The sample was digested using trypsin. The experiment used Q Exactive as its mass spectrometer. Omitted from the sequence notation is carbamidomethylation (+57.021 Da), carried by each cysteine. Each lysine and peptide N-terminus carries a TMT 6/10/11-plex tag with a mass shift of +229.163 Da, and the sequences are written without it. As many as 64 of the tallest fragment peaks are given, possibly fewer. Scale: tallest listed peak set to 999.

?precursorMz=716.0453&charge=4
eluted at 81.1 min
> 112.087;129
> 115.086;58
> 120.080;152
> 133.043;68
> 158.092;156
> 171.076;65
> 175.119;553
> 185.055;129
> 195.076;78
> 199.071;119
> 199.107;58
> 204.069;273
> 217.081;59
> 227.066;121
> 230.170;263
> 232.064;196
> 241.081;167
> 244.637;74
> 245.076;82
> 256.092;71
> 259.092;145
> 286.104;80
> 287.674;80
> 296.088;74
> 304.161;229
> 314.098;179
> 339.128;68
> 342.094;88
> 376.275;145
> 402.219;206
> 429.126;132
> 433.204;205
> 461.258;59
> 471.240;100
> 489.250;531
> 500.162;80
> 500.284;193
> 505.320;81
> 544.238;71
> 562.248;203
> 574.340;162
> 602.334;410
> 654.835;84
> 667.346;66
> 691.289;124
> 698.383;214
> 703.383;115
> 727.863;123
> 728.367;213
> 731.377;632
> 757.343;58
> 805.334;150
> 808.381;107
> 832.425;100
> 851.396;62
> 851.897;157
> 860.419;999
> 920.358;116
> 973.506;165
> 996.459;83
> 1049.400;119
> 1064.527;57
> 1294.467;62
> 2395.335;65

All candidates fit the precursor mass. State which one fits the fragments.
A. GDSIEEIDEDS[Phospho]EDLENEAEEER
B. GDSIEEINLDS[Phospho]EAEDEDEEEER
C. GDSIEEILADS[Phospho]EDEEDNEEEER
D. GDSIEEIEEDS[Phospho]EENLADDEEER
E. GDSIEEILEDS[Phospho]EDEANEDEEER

C, i.e. GDSIEEILADS[Phospho]EDEEDNEEEER. Matched fragment ions of the b and y series: 10 for A, 11 for B, 14 for C, 10 for D and 11 for E.

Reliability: 0.99
Peak annotations:
* 112.087 = R-NH3 immonium
* 158.092 = y1-NH3
* 175.119 = y1
* 217.081 = internal ED-CO
* 227.066 = internal ED-H2O
* 230.170 = tag ion
* 241.081 = internal EE-H2O
* 245.076 = internal ED
* 259.092 = internal EE
* 304.161 = y2
* 402.219 = b2
* 433.204 = y3
* 461.258 = a3
* 471.240 = b3-H2O
* 489.250 = b3
* 544.238 = y4-H2O
* 562.248 = y4
* 574.340 = a4
* 602.334 = b4
* 691.289 = y5
* 703.383 = a5
* 731.377 = b5
* 805.334 = y6
* 832.425 = a6
* 860.419 = b6
* 920.358 = y7
* 973.506 = b7
* 1049.400 = y8